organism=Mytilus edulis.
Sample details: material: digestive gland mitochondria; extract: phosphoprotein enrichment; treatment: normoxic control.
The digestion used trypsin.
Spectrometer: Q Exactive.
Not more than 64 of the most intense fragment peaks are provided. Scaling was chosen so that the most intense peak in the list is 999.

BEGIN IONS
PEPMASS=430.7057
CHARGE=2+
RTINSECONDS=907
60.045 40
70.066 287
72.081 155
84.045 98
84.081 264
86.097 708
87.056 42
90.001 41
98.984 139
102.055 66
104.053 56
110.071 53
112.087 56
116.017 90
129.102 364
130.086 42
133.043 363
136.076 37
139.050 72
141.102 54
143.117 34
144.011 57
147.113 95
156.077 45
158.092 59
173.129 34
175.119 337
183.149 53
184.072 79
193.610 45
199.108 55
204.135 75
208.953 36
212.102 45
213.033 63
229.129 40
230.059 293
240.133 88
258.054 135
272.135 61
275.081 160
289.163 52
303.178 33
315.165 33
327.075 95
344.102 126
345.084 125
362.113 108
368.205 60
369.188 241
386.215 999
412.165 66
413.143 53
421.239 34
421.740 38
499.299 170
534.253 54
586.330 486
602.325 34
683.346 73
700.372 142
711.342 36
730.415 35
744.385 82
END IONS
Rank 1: C(+57.02)NSLPNR (prob. 99%)
PTMs: carbamidomethylation on C1
Error: -0.2 ppm
Bonds covered: 6 of 6
Order not fixed by the main ion series: none
Assigned peaks:
| m/z | ion |
|---|---|
| 386.215 | y3 |
| 86.097 | imm. L/I |
| 586.330 | y5 |
| 133.043 | a1 |
| 175.119 | y1 |
| 70.066 | imm. P |
| 369.188 | y3-NH3 |
| 499.299 | y4 |
| 275.081 | b2 |
| 700.372 | y6 |
| 258.054 | b2-NH3 |
| 344.102 | b3-H2O |
| 345.084 | b3-NH3 |
| 362.113 | b3 |
| 683.346 | y6-NH3 |
| 272.135 | y2-NH3 |
| 368.205 | y3-H2O |
| 158.092 | y1-NH3 |
| 112.087 | imm. R-NH3 |
| 289.163 | y2 |
| 212.102 | PN internal |
| 87.056 | imm. N |
| 60.045 | imm. S |
| 315.165 | NSL internal |